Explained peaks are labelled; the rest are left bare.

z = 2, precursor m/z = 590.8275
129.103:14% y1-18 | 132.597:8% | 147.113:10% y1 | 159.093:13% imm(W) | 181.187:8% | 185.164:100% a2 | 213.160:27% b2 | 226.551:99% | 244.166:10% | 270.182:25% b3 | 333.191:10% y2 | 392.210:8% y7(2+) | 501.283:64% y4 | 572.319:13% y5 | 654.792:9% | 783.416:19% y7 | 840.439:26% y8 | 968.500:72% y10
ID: IVGAGPNAPAWK
Estimated confidence: 99%
Calculated monoisotopic mass: 1179.6400 Da
Precursor error: +0.3 ppm
Cleavages seen: 8 of 11
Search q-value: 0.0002

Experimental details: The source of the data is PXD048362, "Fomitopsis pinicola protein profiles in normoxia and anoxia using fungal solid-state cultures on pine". Species: Fomitopsis pinicola. Enzyme: trypsin. Instrument = Orbitrap Exploris 480.